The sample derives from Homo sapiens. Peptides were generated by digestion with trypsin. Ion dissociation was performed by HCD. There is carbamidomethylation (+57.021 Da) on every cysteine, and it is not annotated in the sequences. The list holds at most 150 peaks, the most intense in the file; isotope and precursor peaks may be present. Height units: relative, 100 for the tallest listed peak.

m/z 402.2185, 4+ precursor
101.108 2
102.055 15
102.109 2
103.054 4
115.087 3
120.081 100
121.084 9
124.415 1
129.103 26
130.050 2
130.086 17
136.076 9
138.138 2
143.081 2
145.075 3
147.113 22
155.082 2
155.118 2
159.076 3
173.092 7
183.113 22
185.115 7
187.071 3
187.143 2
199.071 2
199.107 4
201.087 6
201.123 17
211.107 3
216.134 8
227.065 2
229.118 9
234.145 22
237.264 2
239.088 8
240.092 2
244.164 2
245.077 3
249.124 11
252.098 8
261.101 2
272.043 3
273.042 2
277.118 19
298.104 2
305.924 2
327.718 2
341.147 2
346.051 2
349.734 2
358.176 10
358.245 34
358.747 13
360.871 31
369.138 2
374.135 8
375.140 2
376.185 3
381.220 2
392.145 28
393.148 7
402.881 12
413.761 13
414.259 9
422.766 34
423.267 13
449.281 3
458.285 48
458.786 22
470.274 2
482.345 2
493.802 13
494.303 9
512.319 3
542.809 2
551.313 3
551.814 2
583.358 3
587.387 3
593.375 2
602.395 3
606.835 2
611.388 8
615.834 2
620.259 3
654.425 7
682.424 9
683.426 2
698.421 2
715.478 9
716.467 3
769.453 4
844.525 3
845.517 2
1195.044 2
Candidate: EVFEDAAEIRLVSK
Posterior probability: 0.99
Other possibilities: -
Formula: C71H116N18O24
Monoisotopic mass: 1604.8410 Da
Matched intensity: 76%
Bond coverage: 10 of 13
Source protein: Nucleolin (NCL, P19338)
Species: Homo sapiens
Measured neutral mass: 1604.845 Da
Assignments:
147.113: y1 +K
234.145: y2 +S
602.395: y5 +RLV
715.478: y6 +I
358.245: y6++
844.525: y7 +E
422.766: y7++
458.285: y8++ +A
493.802: y9++ +A
551.313: y10++ +D
615.834: y11++ +E
229.118: b2 +EV
376.185: b3 +F
620.259: b5 +ED
129.103: y1-H2O
130.086: y1-NH3
216.134: y2-H2O
349.734: y6-NH3++
413.761: y7-H2O++
449.281: y8-H2O++
542.809: y10-NH3++
606.835: y11-H2O++
211.107: b2-H2O
358.176: b3-H2O
102.055: a1
201.123: a2
115.087: int AA-CO
143.081: int AA
159.076: int DA-CO
173.092: int AE-CO
187.071: int DA
201.087: int AE
227.065: int ED-H2O
245.077: int ED
249.124: int FE-CO
277.118: int FE
374.135: int FED-H2O
392.145: int FED
470.274: int AEIR
482.345: int IRLV
512.319: int EIRL
101.108: imm(K)
120.081: imm(F)
121.084: imm(F) M+1
358.747: y6++ M+1
375.140: int FED-H2O M+1
393.148: int FED M+1
414.259: y7-H2O++ M+1
423.267: y7++ M+1
458.786: y8++ M+1
494.303: y9++ M+1
551.814: y10++ M+1